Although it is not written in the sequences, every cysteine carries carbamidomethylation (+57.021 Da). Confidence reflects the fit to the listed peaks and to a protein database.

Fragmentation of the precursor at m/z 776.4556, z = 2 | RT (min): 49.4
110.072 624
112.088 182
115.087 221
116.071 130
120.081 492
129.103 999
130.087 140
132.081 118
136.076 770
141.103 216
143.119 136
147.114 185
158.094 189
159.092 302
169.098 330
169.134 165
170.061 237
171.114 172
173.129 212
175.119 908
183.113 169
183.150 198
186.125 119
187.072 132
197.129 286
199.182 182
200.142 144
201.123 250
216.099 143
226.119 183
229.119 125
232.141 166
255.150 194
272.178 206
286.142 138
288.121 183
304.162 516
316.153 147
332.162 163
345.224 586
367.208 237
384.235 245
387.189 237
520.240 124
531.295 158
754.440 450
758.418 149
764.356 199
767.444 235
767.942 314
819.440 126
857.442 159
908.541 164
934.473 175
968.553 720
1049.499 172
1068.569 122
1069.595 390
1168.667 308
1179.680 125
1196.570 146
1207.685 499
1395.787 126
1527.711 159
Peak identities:
m/z 175.119: y1
m/z 232.141: y2
m/z 345.224: y3
m/z 531.295: y5
m/z 758.418: y8
m/z 968.553: y10
m/z 1069.595: y11
m/z 1168.667: y12
m/z 384.235: b4
m/z 908.541: b10
m/z 1207.685: b13
m/z 158.094: y1-NH3
m/z 367.208: b4-NH3
m/z 200.142: a3
m/z 1179.680: a13
m/z 767.444: p-H2O++
m/z 767.942: p-NH3++
m/z 112.088: immonium R-NH3
Suggested sequence: GGLRVTPLGGLGEIGR [confident, 99%]
Mods: none
Chemical formula: C67H118N22O20
Theoretical neutral mass: 1550.8893 Da
Share of listed intensity explained: 34%
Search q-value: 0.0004
Organism: Streptomyces peucetius
Precursor neutral mass: 1550.897 Da
Order not fixed by the main ion series: G1-R4, P7-L8, G12-E13

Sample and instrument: Sample source (organism): Streptomyces peucetius subsp. caesius. Digestion of the proteins employed trypsin. How were the spectra acquired? On Q Exactive HF, using HCD.